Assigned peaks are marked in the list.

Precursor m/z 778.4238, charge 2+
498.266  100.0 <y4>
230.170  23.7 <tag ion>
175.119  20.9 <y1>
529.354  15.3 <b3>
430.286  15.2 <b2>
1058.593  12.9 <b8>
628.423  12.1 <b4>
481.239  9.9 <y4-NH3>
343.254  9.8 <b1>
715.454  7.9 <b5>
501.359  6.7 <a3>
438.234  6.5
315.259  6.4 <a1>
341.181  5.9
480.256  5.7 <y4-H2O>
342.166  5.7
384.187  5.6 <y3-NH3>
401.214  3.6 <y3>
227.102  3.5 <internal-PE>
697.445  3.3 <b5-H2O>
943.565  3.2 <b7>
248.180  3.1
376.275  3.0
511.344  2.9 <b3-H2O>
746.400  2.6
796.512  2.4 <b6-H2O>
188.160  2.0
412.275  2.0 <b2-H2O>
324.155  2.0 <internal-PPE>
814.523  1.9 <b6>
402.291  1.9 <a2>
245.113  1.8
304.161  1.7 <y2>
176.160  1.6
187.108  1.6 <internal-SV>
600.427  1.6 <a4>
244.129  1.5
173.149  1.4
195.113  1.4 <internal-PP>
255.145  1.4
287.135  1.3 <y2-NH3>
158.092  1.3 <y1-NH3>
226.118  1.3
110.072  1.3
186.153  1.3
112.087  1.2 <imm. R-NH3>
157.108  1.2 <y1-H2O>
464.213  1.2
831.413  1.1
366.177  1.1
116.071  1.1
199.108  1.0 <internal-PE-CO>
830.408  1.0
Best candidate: [+229.1629]-LSVVSVEDPPER (confidence 99%)
Molecular formula: C65[13C]4H115N16[15N]O23
Mass error: -8.1 ppm
Intensity explained: 86%
Cleavages seen: 11 of 11
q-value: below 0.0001
Protein's organism: Equus caballus

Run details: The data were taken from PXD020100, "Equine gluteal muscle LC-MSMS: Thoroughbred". Biological source: Equus caballus. Sample conditions: strain: Thoroughbred; material: gluteus medius muscle; mixed groups: 5 RER-susceptible and 5 control horses in one TMT11 multiplex. Proteins were proteolysed with trypsin. MS/MS acquired on Q Exactive HF.